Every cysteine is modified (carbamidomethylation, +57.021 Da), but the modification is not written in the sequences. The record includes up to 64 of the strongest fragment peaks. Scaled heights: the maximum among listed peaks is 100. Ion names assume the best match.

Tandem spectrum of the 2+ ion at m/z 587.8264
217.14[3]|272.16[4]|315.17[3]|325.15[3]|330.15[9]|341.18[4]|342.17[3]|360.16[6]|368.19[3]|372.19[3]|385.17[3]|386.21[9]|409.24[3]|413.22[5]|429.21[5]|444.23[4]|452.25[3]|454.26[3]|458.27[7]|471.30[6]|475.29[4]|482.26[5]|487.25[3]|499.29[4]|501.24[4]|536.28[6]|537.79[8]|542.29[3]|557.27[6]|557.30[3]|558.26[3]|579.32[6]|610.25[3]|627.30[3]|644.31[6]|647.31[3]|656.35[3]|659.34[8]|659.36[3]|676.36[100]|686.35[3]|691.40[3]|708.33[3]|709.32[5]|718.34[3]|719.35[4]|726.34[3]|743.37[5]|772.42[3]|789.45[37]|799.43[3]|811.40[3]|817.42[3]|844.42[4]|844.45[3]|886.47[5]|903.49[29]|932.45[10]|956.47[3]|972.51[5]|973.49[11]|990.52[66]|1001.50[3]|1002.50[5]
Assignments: [(475.29, "y4"), (676.36, "y6"), (789.45, "y7"), (903.49, "y8"), (452.25, "y8 2+"), (990.52, "y9"), (272.16, "b3"), (386.21, "b4"), (499.29, "b5"), (458.27, "y4-NH3"), (659.34, "y6-NH3"), (772.42, "y7-NH3"), (886.47, "y8-NH3"), (972.51, "y9-H2O"), (973.49, "y9-NH3"), (487.25, "y9-NH3 2+"), (368.19, "b4-H2O"), (482.26, "b5-NH3"), (811.40, "b8-NH3"), (315.17, "internal-LSN"), (429.21, "internal-NISN")]
Assignment: ALSNISNQVTK 99%
PTMs: none
Elemental formula: C49H87N15O18
Matched intensity: 65%
Bond coverage: 5 of 10
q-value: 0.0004
Source protein: PX domain-containing protein (XAT740_LOCUS56537, A0A816F8S6)
Location: 280-290
Neutral mass: 1173.638 Da

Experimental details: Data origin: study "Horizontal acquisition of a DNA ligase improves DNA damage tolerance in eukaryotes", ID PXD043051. Species of origin: Adineta vaga. The peptides come from proteins digested with trypsin. Analysis was carried out on timsTOF Pro.